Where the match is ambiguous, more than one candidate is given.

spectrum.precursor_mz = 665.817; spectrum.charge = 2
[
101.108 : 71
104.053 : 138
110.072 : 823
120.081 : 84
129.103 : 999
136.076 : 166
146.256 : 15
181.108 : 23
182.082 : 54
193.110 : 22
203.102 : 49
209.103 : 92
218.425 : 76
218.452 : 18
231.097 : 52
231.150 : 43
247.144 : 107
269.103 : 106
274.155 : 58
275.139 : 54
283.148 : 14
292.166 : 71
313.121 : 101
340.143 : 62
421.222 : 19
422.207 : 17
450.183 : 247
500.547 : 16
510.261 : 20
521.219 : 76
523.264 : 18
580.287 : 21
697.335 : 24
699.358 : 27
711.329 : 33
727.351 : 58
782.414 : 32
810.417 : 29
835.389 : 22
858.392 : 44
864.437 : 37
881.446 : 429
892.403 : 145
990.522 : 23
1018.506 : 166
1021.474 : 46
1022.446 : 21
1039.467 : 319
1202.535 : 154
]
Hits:
1) KYFGSNIAHMY [99%]
Chemical formula: C62H87N15O16S | Theoretical neutral mass: 1329.6176 Da | Share of listed intensity explained: 67% | Backbone bonds with an ion: 9 of 10 | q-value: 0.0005 | Protein: Lysine-specific demethylase 4C (KDM4C, Q9H3R0) | Protein positions: 956-966 | Protein's organism: Homo sapiens | Stretches of unproven order: S5-N6
Annotated peaks: 110.072 -> Imm-H | 881.446 -> b8 | 1039.467 -> y9 | 450.183 -> y3 | 136.076 -> Imm-Y | 1018.506 -> b9 | 1202.535 -> y10 | 892.403 -> y8 | 104.053 -> Imm-M | 313.121 -> y2 | 209.103 -> int AH | 120.081 -> Imm-F | 521.219 -> y4 | 101.108 -> a1 | 292.166 -> b2 | 340.143 -> int AHM | 274.155 -> b2-H2O | 275.139 -> b2-NH3 | 182.082 -> y1 | 1021.474 -> y9-H2O | 864.437 -> b8-NH3 | 810.417 -> b7 | 697.335 -> b6 | 990.522 -> a9 | 181.108 -> int AH-CO | 835.389 -> y7 | 1022.446 -> y9-NH3 | 421.222 -> b3-H2O | 422.207 -> b3-NH3

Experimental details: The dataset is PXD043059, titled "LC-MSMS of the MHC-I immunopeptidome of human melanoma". Sample source (organism): Homo sapiens. Sample details: extract: MHC class I immunoprecipitated peptides. Take into account that no protease digestion was applied to these peptides. Tandem mass spectra were obtained on orbitrap.